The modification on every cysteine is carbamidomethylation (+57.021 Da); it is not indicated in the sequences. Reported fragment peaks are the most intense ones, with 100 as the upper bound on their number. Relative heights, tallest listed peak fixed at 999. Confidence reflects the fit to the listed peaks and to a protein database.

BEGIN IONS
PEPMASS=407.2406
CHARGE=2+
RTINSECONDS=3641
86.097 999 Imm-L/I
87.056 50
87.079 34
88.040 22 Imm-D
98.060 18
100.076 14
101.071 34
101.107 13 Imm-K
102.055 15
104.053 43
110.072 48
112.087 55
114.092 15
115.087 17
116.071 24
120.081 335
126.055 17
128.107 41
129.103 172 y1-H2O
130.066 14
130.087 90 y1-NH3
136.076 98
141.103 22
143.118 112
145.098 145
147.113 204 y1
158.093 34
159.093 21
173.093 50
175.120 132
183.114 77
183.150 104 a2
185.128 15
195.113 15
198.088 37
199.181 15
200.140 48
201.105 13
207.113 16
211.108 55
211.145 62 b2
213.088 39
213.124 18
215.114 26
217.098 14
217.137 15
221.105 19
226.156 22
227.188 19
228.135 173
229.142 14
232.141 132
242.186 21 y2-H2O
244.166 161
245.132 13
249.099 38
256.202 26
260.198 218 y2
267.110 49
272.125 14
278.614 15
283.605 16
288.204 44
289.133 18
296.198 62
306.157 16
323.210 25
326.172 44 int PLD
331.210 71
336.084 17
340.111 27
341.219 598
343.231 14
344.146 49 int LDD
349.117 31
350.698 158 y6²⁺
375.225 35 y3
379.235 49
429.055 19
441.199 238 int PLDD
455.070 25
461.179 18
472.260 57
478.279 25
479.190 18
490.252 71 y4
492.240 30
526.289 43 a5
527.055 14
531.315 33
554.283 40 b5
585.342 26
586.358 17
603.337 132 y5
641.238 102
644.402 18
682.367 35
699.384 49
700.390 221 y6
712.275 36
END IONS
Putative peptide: IPLDDLK
Posterior probability: 99%
Lower-ranked matches: n/a
Mods: none | Calculated mass: 812.4644 Da | Share of listed intensity explained: 42% | Backbone bonds with an ion: 6 of 6 | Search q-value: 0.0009 | From protein: TBC1 domain family member 15 (101746633, A0A8R2C7J6) | Protein positions: 103-109 | Taxon: Bombyx mori | Measured neutral mass: 812.467 Da

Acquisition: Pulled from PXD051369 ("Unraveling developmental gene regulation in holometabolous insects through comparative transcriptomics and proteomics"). The sample derives from Bombyx mori. Proteins were proteolysed with trypsin. Fragmentation by HCD; spectra measured on Orbitrap Exploris 480.